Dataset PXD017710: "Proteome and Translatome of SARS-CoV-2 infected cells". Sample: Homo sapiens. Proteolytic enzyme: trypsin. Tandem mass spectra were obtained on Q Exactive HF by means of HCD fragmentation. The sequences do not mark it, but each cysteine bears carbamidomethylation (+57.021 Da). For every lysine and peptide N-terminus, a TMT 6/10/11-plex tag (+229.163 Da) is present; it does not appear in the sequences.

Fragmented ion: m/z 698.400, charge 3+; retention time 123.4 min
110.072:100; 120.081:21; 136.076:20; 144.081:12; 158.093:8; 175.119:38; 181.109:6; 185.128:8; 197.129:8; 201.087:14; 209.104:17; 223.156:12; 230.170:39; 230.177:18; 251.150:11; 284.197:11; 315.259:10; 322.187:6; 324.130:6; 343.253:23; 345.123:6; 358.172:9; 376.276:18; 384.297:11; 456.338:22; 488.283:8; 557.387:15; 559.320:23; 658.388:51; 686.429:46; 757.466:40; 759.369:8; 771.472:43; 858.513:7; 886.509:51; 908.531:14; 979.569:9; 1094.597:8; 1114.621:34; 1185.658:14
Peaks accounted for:
mz,ion
175.119,y1 +R
488.283,y4 +LAE
559.320,y5 +A
658.388,y6 +V
771.472,y7 +L
908.531,y8 +H
979.569,y9 +A
1094.597,y10 +D
343.253,b1 +I
456.338,b2 +L
557.387,b3 +T
686.429,b4 +E
757.466,b5 +A
886.509,b6 +E
1114.621,b8 +ID
1185.658,b9 +A
158.093,y1-17
358.172,y3-17
315.259,a1
858.513,a6
181.109,internal AH-28
185.128,internal AL
201.087,internal EA
209.104,internal AH
223.156,internal HL-28
251.150,internal HL
284.197,internal LVA
322.187,internal AHL
324.130,internal DAH
110.072,H immonium
230.170,cleaved tag
Top candidate: ILTEAEIDAHLVALAER
Estimated probability: 99%
Molecular formula: C90[13C]4H158N23[15N]O29
Cleavages seen: 14 of 16
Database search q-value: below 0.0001
Protein: Proteasome subunit alpha type-6 (PSMA6, P60900)